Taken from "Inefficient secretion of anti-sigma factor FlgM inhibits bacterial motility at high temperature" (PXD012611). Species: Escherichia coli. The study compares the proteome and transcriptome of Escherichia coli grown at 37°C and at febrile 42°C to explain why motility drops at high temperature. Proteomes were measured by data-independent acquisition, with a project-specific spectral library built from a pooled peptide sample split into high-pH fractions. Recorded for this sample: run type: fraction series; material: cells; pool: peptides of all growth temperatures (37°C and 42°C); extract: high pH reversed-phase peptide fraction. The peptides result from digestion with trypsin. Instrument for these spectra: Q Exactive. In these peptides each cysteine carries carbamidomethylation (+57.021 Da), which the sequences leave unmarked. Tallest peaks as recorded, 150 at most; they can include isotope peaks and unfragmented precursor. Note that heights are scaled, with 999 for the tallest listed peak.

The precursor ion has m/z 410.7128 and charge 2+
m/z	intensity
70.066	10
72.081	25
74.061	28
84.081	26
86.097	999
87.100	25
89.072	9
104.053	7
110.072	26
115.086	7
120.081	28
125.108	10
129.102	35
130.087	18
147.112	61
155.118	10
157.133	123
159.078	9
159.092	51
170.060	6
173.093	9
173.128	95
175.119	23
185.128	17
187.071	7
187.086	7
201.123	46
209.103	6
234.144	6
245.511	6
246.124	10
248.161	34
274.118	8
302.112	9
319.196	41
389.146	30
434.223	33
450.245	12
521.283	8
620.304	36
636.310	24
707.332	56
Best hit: LSWDATK
Confidence: 0.99
PTMs: none
Molecular formula: C37H57N9O12
Calculated monoisotopic mass: 819.4127 Da
Explained intensity: 82%
Cleavages seen: 6 of 6
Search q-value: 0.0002
Precursor neutral mass: 819.411 Da
Stretches of unproven order: none
Annotated peaks:
- y1, 147.112
- y2, 248.161
- y3, 319.196
- y4, 434.223
- y5, 620.304
- y6, 707.332
- b2, 201.123
- y1-H2O, 129.102
- y1-NH3, 130.087
- y4-NH3 2+, 209.103
- a2, 173.128
- int. AT, 173.093
- int. DA, 187.071
- int. SW-CO, 246.124
- int. SW, 274.118
- int. WD, 302.112
- int. SWD, 389.146
- imm. T, 74.061
- imm. K-NH3, 84.081
- imm. L/I, 86.097
- imm. W, 159.092
- imm. L/I M+1, 87.100